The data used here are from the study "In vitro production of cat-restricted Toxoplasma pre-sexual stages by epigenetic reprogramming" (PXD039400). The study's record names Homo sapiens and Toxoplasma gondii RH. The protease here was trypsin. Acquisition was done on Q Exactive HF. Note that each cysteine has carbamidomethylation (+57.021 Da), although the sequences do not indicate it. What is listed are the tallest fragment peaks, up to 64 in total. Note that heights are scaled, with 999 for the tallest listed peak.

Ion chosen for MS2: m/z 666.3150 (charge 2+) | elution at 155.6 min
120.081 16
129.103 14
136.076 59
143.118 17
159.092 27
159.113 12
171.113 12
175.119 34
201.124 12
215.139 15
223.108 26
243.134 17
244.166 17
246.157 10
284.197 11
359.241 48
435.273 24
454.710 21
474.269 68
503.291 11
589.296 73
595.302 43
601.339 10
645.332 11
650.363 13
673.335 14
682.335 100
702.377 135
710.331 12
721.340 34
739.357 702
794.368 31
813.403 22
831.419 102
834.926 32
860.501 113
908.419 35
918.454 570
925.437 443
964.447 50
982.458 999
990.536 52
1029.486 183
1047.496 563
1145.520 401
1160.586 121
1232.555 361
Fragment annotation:
175.119 → y(1) +R
435.273 → y(3) +FL
595.302 → y(4) +C
682.335 → y(5) +S
739.357 → y(6) +G
925.437 → y(7) +W
982.458 → y(8) +G
1145.520 → y(9) +Y
1232.555 → y(10) +S
721.340 → y(6)-H2O
454.710 → y(7)-NH3^2
964.447 → y(8)-H2O
159.113 → a(2)
120.081 → F immonium
136.076 → Y immonium
159.092 → W immonium
Possible identities:
1. VSYGWGSCFLR | 99%
PTMs: only the fixed ones
Theoretical neutral mass: 1330.6128 Da
Mass error: +2.0 ppm
Bonds covered: 9 of 10
Source protein: Formate/nitrite transporter protein (BN1205_038715, A0A0F7UUK6)
Taxon: Toxoplasma gondii
Order not fixed by the main ion series: F9-L10